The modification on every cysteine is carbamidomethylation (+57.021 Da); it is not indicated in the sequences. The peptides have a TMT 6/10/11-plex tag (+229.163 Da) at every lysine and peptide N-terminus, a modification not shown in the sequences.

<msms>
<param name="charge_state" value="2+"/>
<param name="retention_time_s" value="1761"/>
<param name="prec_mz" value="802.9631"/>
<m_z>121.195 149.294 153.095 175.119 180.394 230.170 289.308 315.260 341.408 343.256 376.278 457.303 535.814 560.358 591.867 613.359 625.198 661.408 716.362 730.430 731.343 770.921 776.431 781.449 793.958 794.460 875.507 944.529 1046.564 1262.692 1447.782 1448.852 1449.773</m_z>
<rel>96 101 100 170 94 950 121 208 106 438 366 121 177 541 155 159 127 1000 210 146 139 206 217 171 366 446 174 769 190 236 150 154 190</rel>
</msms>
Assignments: 376.278 (y(1) +K) | 560.358 (y(3) +PS) | 661.408 (y(4) +T) | 776.431 (y(5) +D) | 875.507 (y(6) +V) | 1262.692 (y(10)) | 343.256 (b(1) +L) | 457.303 (b(2) +N) | 730.430 (b(5) +SSV) | 944.529 (b(7) +VD) | 613.359 (b(4)-H2O) | 315.260 (a(1)) | 793.958 (p-H2O++) | 794.460 (p-NH3++) | 230.170 (cleaved tag)
Ranked matches:
* LNSSVVDTPSK: high
Mods: only the fixed ones; Calculated mass: 1603.9187 Da; Intensity explained: 70%; Cleavages seen: 7 of 10; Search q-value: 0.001; Protein: ubiquitinyl hydrolase 1 (Usp31, E9Q6Y8); Taxon: Mus musculus; Measured neutral mass: 1603.912 Da; Order not fixed by the main ion series: S3-V5, P9-S10

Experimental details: Sampled organism(s): Mus musculus. Recorded for this sample: material: brain; tmt mix: wobbler and wild type; fraction: 12. Enzymatic digestion was performed using trypsin. Tandem mass spectra were obtained on Q Exactive.